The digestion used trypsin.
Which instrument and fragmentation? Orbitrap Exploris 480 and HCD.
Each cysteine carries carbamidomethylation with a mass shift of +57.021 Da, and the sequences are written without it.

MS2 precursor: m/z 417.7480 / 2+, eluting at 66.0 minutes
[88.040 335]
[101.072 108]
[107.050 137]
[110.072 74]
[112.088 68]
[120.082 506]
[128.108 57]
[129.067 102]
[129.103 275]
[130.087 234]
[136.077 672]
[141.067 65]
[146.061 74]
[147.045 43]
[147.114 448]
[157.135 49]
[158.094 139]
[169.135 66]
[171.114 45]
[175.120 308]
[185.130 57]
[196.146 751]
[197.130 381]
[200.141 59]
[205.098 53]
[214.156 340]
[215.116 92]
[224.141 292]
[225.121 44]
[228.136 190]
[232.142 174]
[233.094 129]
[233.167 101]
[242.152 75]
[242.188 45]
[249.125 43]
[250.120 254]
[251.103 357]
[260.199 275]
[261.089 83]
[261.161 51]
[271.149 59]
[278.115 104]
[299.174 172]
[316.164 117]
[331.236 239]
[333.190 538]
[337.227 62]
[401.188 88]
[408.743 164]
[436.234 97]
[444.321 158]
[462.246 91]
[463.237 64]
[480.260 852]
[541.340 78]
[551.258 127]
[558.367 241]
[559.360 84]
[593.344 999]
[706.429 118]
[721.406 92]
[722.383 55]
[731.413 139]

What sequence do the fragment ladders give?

The precursor appears at m/z 417.7480 with charge 2+; its neutral mass is 833.481 Da.

y ladder, read from the C-terminal end, beginning with water plus a proton (19.018):
y1 175.120: +156.102 = R
y2 232.142: +57.022 = G
y3 333.190: +101.048 = T
y4 480.260: +147.070 = F
y5 593.344: +113.084 = L/I
y6 706.429: +113.085 = L/I
MH+ - last y ion: 128.06 = Q

Peptide match QLLFTGR; calc. mass 833.476 Da. Caveat: nothing in these steps tells L from I.

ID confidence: secure, 99%
Matched peaks: a1 101.072, R-NH3 immonium 112.088, F immonium 120.082, y1-NH3 158.094, y1 175.120, a2 214.156, y2-NH3 215.116, b2-H2O 224.141, y2 232.142, int LF-CO 233.167, b2 242.152, int FT 249.125, int LF 261.161, y3-NH3 316.164, y3 333.190, b3-H2O 337.227, prec-H2O^2 408.743, y4-H2O 462.246, y4-NH3 463.237, y4 480.260, y5 593.344, y6 706.429